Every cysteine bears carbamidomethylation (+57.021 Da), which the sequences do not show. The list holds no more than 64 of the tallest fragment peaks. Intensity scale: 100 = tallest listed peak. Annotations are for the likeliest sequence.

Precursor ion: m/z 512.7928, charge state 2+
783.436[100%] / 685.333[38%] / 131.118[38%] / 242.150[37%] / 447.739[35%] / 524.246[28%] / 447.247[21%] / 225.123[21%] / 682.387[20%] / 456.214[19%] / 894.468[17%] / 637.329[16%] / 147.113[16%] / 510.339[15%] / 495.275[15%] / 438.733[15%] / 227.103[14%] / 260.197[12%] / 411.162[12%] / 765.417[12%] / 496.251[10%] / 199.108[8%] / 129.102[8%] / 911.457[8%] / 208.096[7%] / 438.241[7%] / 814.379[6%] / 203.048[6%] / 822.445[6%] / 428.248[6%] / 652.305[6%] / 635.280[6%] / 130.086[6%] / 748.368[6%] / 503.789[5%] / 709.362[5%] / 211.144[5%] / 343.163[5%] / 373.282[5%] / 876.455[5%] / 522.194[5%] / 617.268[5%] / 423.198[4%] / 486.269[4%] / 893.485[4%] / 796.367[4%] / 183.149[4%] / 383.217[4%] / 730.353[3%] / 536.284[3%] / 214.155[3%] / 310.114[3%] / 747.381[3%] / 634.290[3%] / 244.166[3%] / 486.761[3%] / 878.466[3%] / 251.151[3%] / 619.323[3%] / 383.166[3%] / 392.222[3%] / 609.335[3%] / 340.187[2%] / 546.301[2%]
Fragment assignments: 147.113: y1 +K; 260.197: y2 +L; 373.282: y3 +I; 510.339: y4 +H; 682.387: y6 +GD; 783.436: y7 +T; 392.222: y7(2+); 242.150: b2 +LQ; 652.305: b6; 878.466: b8 +IL; 129.102: y1-H2O; 130.086: y1-NH3; 383.217: y7-H2O(2+); 893.485: y8-H2O; 894.468: y8-NH3; 447.247: y8-H2O(2+); 447.739: y8-NH3(2+); 225.123: b2-NH3; 634.290: b6-H2O; 635.280: b6-NH3; 747.381: b7-H2O; 748.368: b7-NH3; 214.155: a2; 503.789: precursor-H2O(2+); 251.151: int HI; 310.114: int GDH; 411.162: int TGDH; 423.198: int GDHI
Plausible peptides:
1) LQTGDHILK	very high
Chemical formula: C45H77N13O14
Theoretical neutral mass: 1023.5713 Da
Intensity explained: 54%
Bonds covered: 6 of 8
Precursor neutral mass: 1023.571 Da
Residues the ladder does not order: L1-Q2, G4-D5

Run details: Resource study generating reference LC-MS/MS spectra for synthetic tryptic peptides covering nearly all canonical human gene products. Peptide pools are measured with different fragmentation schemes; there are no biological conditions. Conditions of this sample: run type: standard. The method of fragmentation was HCD. No biological sample was used; the peptides were synthesised.